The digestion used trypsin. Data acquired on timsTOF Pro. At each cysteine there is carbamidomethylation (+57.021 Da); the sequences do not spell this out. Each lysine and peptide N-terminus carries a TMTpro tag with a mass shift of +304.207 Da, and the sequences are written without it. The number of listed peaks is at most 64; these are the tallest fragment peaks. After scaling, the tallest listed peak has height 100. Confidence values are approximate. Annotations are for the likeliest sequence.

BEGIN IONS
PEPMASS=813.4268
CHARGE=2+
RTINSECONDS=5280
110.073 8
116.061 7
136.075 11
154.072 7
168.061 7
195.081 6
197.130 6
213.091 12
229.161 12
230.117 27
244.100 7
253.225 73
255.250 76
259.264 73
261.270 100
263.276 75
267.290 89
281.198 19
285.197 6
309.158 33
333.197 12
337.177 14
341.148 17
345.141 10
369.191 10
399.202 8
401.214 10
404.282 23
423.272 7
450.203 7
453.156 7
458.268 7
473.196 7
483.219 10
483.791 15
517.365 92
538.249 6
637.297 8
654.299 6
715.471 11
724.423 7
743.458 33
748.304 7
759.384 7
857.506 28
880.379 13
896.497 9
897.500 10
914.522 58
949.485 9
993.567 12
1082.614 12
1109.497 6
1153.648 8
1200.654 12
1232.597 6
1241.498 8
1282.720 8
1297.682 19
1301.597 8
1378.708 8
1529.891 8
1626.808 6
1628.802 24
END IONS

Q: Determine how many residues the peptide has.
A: 13 residues in total.

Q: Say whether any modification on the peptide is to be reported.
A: None to report.

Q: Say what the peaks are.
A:
| m/z | ion |
|---|---|
| 230.117 | y2 +PN |
| 345.141 | y3 +D |
| 473.196 | y4 +Q |
| 1109.497 | y11 |
| 404.282 | b1 +V |
| 517.365 | b2 +I |
| 743.458 | b4 +PE |
| 857.506 | b5 +N |
| 914.522 | b6 +G |
| 1082.614 | b8 +PA |
| 1153.648 | b9 +A |
| 213.091 | y2-NH3 |
| 897.500 | b6-NH3 |
| 993.567 | b7-H2O |
| 1378.708 | b11-H2O |
| 483.219 | internal-PAAQD |

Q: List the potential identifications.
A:
  VIPENGPAAQDPN | high

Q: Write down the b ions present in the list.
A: b1, b2, b4, b5, b6, b8 and b9.

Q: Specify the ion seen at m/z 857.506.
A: m/z 857.506 is identified as b5, representing the first 5 residues (VIPEN), charge 1+.